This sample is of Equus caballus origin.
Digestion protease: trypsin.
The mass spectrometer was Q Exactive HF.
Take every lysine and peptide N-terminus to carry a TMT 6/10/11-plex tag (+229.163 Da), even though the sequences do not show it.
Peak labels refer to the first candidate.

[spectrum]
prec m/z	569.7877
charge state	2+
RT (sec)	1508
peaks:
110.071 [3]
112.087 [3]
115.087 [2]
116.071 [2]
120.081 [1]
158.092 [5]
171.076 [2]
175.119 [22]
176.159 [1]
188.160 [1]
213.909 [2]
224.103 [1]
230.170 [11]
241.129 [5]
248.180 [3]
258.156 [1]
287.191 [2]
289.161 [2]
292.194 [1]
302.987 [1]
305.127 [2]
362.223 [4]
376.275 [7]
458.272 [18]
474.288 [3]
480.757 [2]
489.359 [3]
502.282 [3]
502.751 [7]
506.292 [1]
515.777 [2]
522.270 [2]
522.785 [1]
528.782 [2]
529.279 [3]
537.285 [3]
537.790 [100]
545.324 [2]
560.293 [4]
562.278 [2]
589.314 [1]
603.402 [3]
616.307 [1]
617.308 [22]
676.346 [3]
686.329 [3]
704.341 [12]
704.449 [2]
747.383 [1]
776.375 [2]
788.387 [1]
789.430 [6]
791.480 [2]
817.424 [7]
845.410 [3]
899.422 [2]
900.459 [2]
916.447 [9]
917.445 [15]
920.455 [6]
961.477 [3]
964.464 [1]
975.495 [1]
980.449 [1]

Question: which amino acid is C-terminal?
Arginine, R.

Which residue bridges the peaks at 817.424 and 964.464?
Spacing 147.040 -> methionine (M) with oxidation, residue mass 147.035.

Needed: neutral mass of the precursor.
1137.561 Da, from (m/z − 1.00728) × 2.

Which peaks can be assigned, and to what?
112.09 = imm(R-17), 158.09 = y1-17, 175.12 = y1, 230.17 = intact tag, 258.16 = y2-64, 287.19 = b1, 305.13 = y2-17, 458.27 = y4-64, 474.29 = a3, 502.28 = b3, 522.27 = y4, 537.79 = precursor-64^2, 589.31 = a4, 617.31 = b4, 676.35 = a5, 686.33 = b5-18, 704.34 = b5, 788.39 = y7-64, 789.43 = a6, 817.42 = b6, 900.46 = b7-64, 964.46 = b7

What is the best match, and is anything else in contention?
- GTNDSLM[Oxidation]R - almost certain

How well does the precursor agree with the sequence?
The theoretical m/z is 569.7898, which gives an error of -3.7 ppm.

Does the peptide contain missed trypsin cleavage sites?
There are none.

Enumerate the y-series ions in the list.
y1 and y4.